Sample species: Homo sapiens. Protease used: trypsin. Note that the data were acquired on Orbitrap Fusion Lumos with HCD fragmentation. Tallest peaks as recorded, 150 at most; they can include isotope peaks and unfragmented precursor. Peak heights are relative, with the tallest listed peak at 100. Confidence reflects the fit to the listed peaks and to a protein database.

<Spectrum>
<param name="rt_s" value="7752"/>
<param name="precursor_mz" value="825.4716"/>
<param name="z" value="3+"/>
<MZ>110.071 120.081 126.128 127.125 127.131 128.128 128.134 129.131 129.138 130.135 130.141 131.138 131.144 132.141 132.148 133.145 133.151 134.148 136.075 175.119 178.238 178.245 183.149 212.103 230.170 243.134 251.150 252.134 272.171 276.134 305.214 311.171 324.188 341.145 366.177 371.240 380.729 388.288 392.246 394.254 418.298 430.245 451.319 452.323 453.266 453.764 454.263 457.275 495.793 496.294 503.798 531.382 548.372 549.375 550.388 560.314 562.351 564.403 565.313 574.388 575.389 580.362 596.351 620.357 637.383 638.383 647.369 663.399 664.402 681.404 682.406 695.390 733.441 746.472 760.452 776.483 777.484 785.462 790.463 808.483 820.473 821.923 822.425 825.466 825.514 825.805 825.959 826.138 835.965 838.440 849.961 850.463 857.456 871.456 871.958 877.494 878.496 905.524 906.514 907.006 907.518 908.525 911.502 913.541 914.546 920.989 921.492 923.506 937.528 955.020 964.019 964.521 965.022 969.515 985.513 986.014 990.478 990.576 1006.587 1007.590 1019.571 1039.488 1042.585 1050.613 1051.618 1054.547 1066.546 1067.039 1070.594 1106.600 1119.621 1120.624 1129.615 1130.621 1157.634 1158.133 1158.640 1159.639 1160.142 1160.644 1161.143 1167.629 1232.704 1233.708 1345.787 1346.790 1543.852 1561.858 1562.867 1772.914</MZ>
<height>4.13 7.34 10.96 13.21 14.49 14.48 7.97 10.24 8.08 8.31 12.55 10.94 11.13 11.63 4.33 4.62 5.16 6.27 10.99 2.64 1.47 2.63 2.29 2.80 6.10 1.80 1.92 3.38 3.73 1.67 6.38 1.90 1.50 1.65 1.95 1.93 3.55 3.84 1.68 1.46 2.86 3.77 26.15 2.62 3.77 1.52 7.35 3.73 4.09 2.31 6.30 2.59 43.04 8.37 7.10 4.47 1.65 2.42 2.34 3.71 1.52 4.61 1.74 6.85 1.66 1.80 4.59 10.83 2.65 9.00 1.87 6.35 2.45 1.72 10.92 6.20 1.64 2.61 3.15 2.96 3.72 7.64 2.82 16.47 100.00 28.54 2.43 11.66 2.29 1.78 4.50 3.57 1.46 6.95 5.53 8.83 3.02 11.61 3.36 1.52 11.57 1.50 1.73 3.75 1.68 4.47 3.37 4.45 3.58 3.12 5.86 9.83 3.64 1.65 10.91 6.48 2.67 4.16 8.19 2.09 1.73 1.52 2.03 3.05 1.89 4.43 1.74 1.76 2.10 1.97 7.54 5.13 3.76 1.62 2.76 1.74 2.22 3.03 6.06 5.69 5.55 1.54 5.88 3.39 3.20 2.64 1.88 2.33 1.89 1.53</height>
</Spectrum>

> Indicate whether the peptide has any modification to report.
Yes. To report: a TMTpro tag on the N-terminus and a TMTpro tag on K17.

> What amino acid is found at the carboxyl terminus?
Lysine, K.

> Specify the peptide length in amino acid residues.
Number of residues: 17.

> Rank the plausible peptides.
  [+304.2071]-SLDLSGLELLSEHLDPK[+304.2071] (0.99)

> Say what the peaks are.
110.071: H immonium, 126.128: reporter, 127.125: reporter, 127.131: reporter, 128.128: reporter, 128.134: reporter, 129.131: reporter, 129.138: reporter, 130.135: reporter, 130.141: reporter, 131.138: reporter, 131.144: reporter, 132.141: reporter, 132.148: reporter, 133.145: reporter, 133.151: reporter, 134.148: reporter, 305.214: cleaved tag, 366.177: internal HLD, 392.246: b1, 451.319: y1, 452.323: y1 iso1, 457.275: y5++, 548.372: y2, 549.375: y2 iso1, 565.313: y7++, 620.357: b3, 663.399: y3, 664.402: y3 iso1, 733.441: b4, 776.483: y4, 777.484: y4 iso1, 820.473: b5, 825.466: precursor+++, 825.805: precursor+++ iso1, 826.138: precursor+++ iso2, 849.961: b13++, 850.463: b13++ iso1, 877.494: b6, 878.496: b6 iso1, 906.514: b14++, 913.541: y5, 914.546: y5 iso1, 955.020: b15-H2O++, 964.019: b15++, 964.521: b15++ iso1, 965.022: b15++ iso2, 990.576: b7, 1042.585: y6, 1119.621: b8, 1120.624: b8 iso1, 1129.615: y7, 1130.621: y7 iso1, 1232.704: b9, 1233.708: b9 iso1, 1345.787: b10, 1346.790: b10 iso1, 1543.852: b12-H2O, 1561.858: b12, 1562.867: b12 iso1